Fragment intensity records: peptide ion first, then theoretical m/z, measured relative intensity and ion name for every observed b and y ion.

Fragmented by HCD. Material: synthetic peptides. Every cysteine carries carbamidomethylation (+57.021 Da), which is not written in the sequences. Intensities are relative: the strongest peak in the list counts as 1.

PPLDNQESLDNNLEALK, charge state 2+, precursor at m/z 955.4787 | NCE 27
<peaks>
{147.113, 0.37} <y_1>
{260.197, 0.43} <y_2>
{308.197, 0.19} <b_3>
{331.234, 0.71} <y_3>
{423.224, 0.75} <b_4>
{460.277, 0.38} <y_4>
{537.267, 0.16} <b_5>
{573.361, 0.14} <y_5>
{665.325, 0.19} <b_6>
{687.404, 0.09} <y_6>
{794.368, 0.51} <b_7>
{801.446, 0.70} <y_7>
{858.426, 0.04} <y_15(2+)>
{881.400, 0.23} <b_8>
{906.952, 1.00} <y_16(2+)>
{916.473, 0.20} <y_8>
{994.484, 0.38} <b_9>
{1029.557, 0.15} <y_9>
{1109.511, 0.79} <b_10>
{1116.589, 0.39} <y_10>
{1223.554, 0.12} <b_11>
{1245.632, 0.19} <y_11>
{1337.597, 0.22} <b_12>
{1373.691, 0.08} <y_12>
{1450.681, 0.10} <b_13>
{1487.734, 0.31} <y_13>
{1579.724, 0.18} <b_14>
{1602.761, 0.05} <y_14>
{1650.761, 0.12} <b_15>
</peaks>

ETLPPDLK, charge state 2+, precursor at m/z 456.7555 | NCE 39
<peaks>
{147.113, 0.35} <y_1>
{231.098, 0.10} <b_2>
{236.642, 0.01} <y_4(2+)>
{260.197, 0.55} <y_2>
{285.168, 0.13} <y_5(2+)>
{344.182, 0.08} <b_3>
{375.224, 0.11} <y_3>
{441.234, 0.28} <b_4>
{472.277, 0.55} <y_4>
{569.329, 1.00} <y_5>
{682.413, 0.04} <y_6>
</peaks>

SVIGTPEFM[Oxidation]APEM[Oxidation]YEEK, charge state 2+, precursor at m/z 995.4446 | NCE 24
<peaks>
{147.113, 0.03} <y_1>
{187.108, 0.16} <b_2>
{276.155, 0.05} <y_2>
{300.192, 0.10} <b_3>
{357.213, 0.09} <b_4>
{405.198, 0.04} <y_3>
{458.261, 0.20} <b_5>
{555.314, 0.01} <b_6>
{568.261, 0.05} <y_4>
{653.770, 0.02} <y_10(2+)>
{684.356, 0.02} <b_7>
{715.297, 0.03} <y_5>
{718.291, 0.01} <y_11(2+)>
{766.818, 1.00} <y_12(2+)>
{817.342, 0.13} <y_13(2+)>
{831.425, 0.02} <b_8>
{844.339, 0.01} <y_6>
{845.852, 0.09} <y_14(2+)>
{902.394, 0.22} <y_15(2+)>
{941.392, 0.33} <y_7>
{951.929, 0.01} <y_16(2+)>
{978.460, 0.03} <b_9>
{1012.429, 0.18} <y_8>
{1049.497, 0.04} <b_10>
{1159.465, 0.11} <y_9>
{1275.593, 0.01} <b_12>
{1306.533, 0.11} <y_10>
{1422.628, 0.01} <b_13>
{1435.576, 0.03} <y_11>
{1532.628, 0.63} <y_12>
{1585.691, 0.01} <b_14>
{1633.676, 0.03} <y_13>
{1690.698, 0.08} <y_14>
{1803.782, 0.01} <y_15>
{1843.776, 0.01} <b_16>
</peaks>

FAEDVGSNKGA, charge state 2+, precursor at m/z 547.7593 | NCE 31
<peaks>
{147.076, 0.06} <y_2>
{219.113, 0.95} <b_2>
{275.171, 0.20} <y_3>
{316.672, 0.04} <y_7(2+)>
{348.155, 0.17} <b_3>
{389.214, 0.10} <y_4>
{463.182, 0.33} <b_4>
{476.246, 0.16} <y_5>
{533.268, 1.00} <y_6>
{562.251, 0.02} <b_5>
{632.336, 0.45} <y_7>
{747.363, 0.52} <y_8>
{876.406, 0.70} <y_9>
{947.443, 0.37} <y_10>
{948.442, 0.13} <b_9>
</peaks>

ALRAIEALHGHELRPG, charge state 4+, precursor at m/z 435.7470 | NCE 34
<peaks>
{171.118, 0.07} <b_3(2+)>
{173.092, 0.30} <y_2>
{185.128, 0.08} <b_2>
{206.637, 0.05} <b_4(2+)>
{221.642, 0.01} <y_4(2+)>
{263.179, 0.02} <b_5(2+)>
{301.491, 0.10} <y_8(3+)>
{327.700, 0.02} <b_6(2+)>
{329.193, 0.14} <y_3>
{339.186, 0.04} <y_9(3+)>
{341.230, 0.34} <b_3>
{354.693, 0.16} <y_6(2+)>
{362.865, 0.03} <y_10(3+)>
{383.204, 0.27} <y_7(2+)>
{390.556, 0.01} <b_11(3+)>
{412.267, 0.36} <b_4>
{433.570, 0.01} <b_12(3+)>
{442.277, 0.40} <y_4>
{451.733, 1.00} <y_8(2+)>
{471.265, 0.01} <b_13(3+)>
{488.290, 0.03} <b_9(2+)>
{508.275, 0.15} <y_9(2+)>
{516.801, 0.02} <b_10(2+)>
{519.287, 0.14} <y_14(3+)>
{523.299, 0.02} <b_14(3+)>
{525.351, 0.28} <b_5>
{543.794, 0.20} <y_10(2+)>
{556.981, 0.22} <y_15(3+)>
{571.320, 0.33} <y_5>
{585.331, 0.01} <b_11(2+)>
{608.315, 0.14} <y_11(2+)>
{649.852, 0.01} <b_12(2+)>
{654.393, 0.28} <b_6>
{664.857, 0.01} <y_12(2+)>
{700.376, 0.01} <y_13(2+)>
{708.379, 0.23} <y_6>
{725.430, 0.12} <b_7>
{765.400, 0.55} <y_7>
{838.515, 0.04} <b_8>
{902.459, 0.08} <y_8>
{975.573, 0.01} <b_9>
{1015.543, 0.01} <y_9>
{1032.595, 0.01} <b_10>
</peaks>

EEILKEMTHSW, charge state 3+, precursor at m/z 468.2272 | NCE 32
<peaks>
{205.097, 1.00} <y_1>
{259.092, 0.22} <b_2>
{292.129, 0.53} <y_2>
{429.188, 0.22} <y_3>
{459.711, 0.67} <y_7(2+)>
{516.253, 0.52} <y_8(2+)>
{530.236, 0.28} <y_4>
{661.276, 0.27} <y_5>
{790.319, 0.61} <y_6>
{918.414, 0.26} <y_7>
</peaks>

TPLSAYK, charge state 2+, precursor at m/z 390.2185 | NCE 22
<peaks>
{147.113, 0.05} <y_1>
{199.108, 0.11} <b_2>
{291.168, 0.03} <y_5(2+)>
{310.176, 0.02} <y_2>
{312.192, 0.03} <b_3>
{339.695, 1.00} <y_6(2+)>
{381.213, 0.20} <y_3>
{399.224, 0.01} <b_4>
{468.245, 0.18} <y_4>
{470.261, 0.02} <b_5>
{581.329, 0.29} <y_5>
{633.324, 0.01} <b_6>
{678.382, 0.17} <y_6>
</peaks>

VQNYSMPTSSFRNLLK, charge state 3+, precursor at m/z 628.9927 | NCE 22
<peaks>
{147.113, 0.03} <y_1>
{228.134, 0.23} <b_2>
{342.177, 0.04} <b_3>
{505.241, 0.01} <b_4>
{581.833, 0.05} <y_10(2+)>
{647.353, 0.04} <y_11(2+)>
{690.869, 0.23} <y_12(2+)>
{772.401, 0.19} <y_13(2+)>
{829.422, 1.00} <y_14(2+)>
{893.451, 0.06} <y_15(2+)>
{1162.658, 0.02} <y_10>
</peaks>

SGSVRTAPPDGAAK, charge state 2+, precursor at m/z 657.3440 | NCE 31
<peaks>
{147.113, 0.50} <y_1>
{218.150, 0.43} <y_2>
{289.187, 0.10} <y_3>
{330.177, 0.03} <b_7(2+)>
{346.208, 0.84} <y_4>
{378.704, 0.13} <b_8(2+)>
{484.743, 0.02} <b_10(2+)>
{487.262, 0.08} <b_5>
{513.254, 0.32} <b_11(2+)>
{548.773, 0.29} <b_12(2+)>
{558.288, 0.09} <y_6>
{584.291, 0.13} <b_13(2+)>
{588.310, 0.02} <b_6>
{655.341, 0.42} <y_7>
{659.347, 0.61} <b_7>
{726.378, 0.03} <y_8>
{756.400, 0.09} <b_8>
{827.426, 0.07} <y_9>
{968.480, 1.00} <b_10>
{1025.501, 0.18} <b_11>
{1096.538, 0.44} <b_12>
{1167.575, 0.57} <b_13>
</peaks>

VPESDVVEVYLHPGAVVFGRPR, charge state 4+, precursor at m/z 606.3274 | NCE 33
<peaks>
{175.119, 0.02} <y_1>
{197.128, 0.09} <b_2>
{272.172, 0.02} <y_2>
{316.685, 0.01} <y_5(2+)>
{326.171, 0.04} <b_3>
{352.542, 0.03} <y_10(3+)>
{366.219, 0.01} <y_6(2+)>
{398.228, 0.10} <y_11(3+)>
{435.923, 0.02} <y_12(3+)>
{451.272, 0.01} <y_8(2+)>
{479.783, 0.06} <y_9(2+)>
{485.294, 0.02} <y_4>
{490.277, 0.05} <y_13(3+)>
{523.300, 0.06} <y_14(3+)>
{528.230, 0.09} <b_5>
{528.309, 1.00} <y_10(2+)>
{566.314, 0.05} <y_15(3+)>
{596.839, 0.36} <y_11(2+)>
{599.337, 0.10} <y_16(3+)>
{627.298, 0.09} <b_6>
{632.360, 0.05} <y_17(3+)>
{632.363, 0.05} <y_5>
{653.381, 0.23} <y_12(2+)>
{670.702, 0.02} <y_18(3+)>
{684.346, 0.02} <b_12(2+)>
{699.713, 0.06} <y_19(3+)>
{726.367, 0.03} <b_7>
{731.431, 0.03} <y_6>
{734.912, 0.37} <y_13(2+)>
{742.727, 0.02} <y_20(3+)>
{775.078, 0.07} <y_21(3+)>
{784.446, 0.24} <y_14(2+)>
{846.436, 0.01} <b_16(2+)>
{848.968, 0.39} <y_15(2+)>
{855.409, 0.09} <b_8>
{898.502, 0.23} <y_16(2+)>
{948.036, 0.04} <y_17(2+)>
{954.478, 0.04} <b_9>
{958.558, 0.02} <y_9>
{1005.550, 0.03} <y_18(2+)>
{1049.066, 0.05} <y_19(2+)>
{1055.611, 0.04} <y_10>
{1113.587, 0.02} <y_20(2+)>
{1117.541, 0.01} <b_10>
</peaks>

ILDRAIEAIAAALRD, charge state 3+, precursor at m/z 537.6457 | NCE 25
<peaks>
{134.045, 0.01} <y_1>
{227.175, 0.03} <b_2>
{237.637, 0.01} <y_4(2+)>
{273.156, 0.04} <y_5(2+)>
{285.174, 0.01} <b_5(2+)>
{290.146, 0.04} <y_2>
{308.674, 0.11} <y_6(2+)>
{341.716, 0.01} <b_6(2+)>
{365.216, 0.07} <y_7(2+)>
{400.735, 0.01} <y_8(2+)>
{403.230, 0.19} <y_3>
{406.237, 0.11} <b_7(2+)>
{441.756, 0.54} <b_8(2+)>
{465.256, 0.01} <y_9(2+)>
{474.267, 0.45} <y_4>
{498.298, 0.23} <b_9(2+)>
{498.303, 0.23} <b_4>
{533.816, 0.20} <b_10(2+)>
{545.304, 0.79} <y_5>
{569.335, 0.08} <b_11(2+)>
{569.341, 0.08} <b_5>
{604.854, 0.01} <b_12(2+)>
{616.341, 1.00} <y_6>
{635.367, 0.01} <y_12(2+)>
{682.425, 0.05} <b_6>
{692.881, 0.11} <y_13(2+)>
{729.425, 0.10} <y_7>
{739.446, 0.02} <b_14(2+)>
{749.423, 0.05} <y_14(2+)>
{800.462, 0.05} <y_8>
{811.467, 0.12} <b_7>
{882.504, 0.66} <b_8>
{929.505, 0.02} <y_9>
{995.588, 0.15} <b_9>
{1066.625, 0.02} <b_10>
{1208.700, 0.01} <b_12>
</peaks>

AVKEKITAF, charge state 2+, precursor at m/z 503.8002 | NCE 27
<peaks>
{166.086, 0.38} <y_1>
{171.113, 0.26} <b_2>
{237.123, 0.23} <y_2>
{299.208, 0.03} <b_3>
{338.171, 0.05} <y_3>
{385.742, 0.08} <b_7(2+)>
{418.747, 1.00} <y_7(2+)>
{421.261, 0.21} <b_8(2+)>
{428.250, 0.09} <b_4>
{468.282, 0.19} <y_8(2+)>
{556.345, 0.03} <b_5>
{579.350, 0.09} <y_5>
{669.429, 0.12} <b_6>
{708.393, 0.38} <y_6>
{770.477, 0.21} <b_7>
{836.488, 0.71} <y_7>
{841.514, 0.19} <b_8>
</peaks>

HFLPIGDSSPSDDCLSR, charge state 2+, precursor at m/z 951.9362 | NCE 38
<peaks>
{175.119, 0.14} <y_1>
{285.135, 1.00} <b_2>
{398.219, 0.18} <b_3>
{495.271, 0.04} <b_4>
{535.266, 0.49} <y_4>
{650.293, 0.36} <y_5>
{949.404, 0.20} <y_8>
{1123.468, 0.40} <y_10>
{1295.517, 0.18} <y_12>
{1505.654, 0.35} <y_14>
{1618.738, 0.05} <y_15>
</peaks>